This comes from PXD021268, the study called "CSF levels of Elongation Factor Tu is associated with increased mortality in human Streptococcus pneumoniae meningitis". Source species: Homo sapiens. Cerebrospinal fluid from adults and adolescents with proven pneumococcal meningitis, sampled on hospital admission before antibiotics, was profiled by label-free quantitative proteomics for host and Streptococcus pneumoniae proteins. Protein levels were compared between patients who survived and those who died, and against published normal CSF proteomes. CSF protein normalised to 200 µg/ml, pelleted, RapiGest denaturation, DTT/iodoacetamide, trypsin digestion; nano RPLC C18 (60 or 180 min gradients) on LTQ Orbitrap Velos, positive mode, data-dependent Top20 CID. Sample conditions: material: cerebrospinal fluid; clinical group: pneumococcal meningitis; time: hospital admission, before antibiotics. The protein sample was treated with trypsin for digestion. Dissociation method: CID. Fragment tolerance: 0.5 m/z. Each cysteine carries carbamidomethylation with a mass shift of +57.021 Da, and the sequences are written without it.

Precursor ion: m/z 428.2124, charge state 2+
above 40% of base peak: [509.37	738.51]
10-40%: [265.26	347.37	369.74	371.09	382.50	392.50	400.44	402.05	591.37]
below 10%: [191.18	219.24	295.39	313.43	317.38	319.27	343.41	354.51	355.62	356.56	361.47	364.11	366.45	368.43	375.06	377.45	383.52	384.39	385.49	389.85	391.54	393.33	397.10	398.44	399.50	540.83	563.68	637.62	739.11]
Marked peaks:
265.26  y2
509.37  y4
219.24  b2
347.37  b3
591.37  b5
738.51  b6
191.18  a2
319.27  a3
Proposed peptides: {"AFQPFFV": 0.95}
Theoretical neutral mass: 854.4327 Da
Share of listed intensity explained: 58%
Precursor neutral mass: 854.410 Da